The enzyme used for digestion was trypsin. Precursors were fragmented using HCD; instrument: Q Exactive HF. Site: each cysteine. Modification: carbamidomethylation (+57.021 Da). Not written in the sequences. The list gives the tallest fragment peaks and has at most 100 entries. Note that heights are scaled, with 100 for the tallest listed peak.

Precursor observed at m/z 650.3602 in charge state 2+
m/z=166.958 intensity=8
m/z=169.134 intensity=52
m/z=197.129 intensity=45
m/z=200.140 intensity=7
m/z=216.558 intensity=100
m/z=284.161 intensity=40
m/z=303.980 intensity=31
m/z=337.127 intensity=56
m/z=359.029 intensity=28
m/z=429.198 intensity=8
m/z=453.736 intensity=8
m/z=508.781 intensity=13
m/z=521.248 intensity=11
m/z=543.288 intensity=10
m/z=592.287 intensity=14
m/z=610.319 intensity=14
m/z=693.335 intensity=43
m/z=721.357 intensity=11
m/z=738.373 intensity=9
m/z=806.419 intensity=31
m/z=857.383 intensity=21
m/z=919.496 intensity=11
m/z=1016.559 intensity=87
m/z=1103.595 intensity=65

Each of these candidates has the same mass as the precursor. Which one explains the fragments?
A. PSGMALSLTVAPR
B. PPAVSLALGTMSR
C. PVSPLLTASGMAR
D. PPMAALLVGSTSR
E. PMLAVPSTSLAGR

(C)
Ion matches (b and y): 0 for A, 0 for B, 10 for C, 0 for D and 0 for E.

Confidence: almost certain
Peak identities:
ion	m/z
a2	169.134
b2	197.129
b3	284.161
y10++	508.781
y5	521.248
y11-H2O++	543.288
y6	592.287
y7	693.335
y8	806.419
y9	919.496
y10	1016.559
y11	1103.595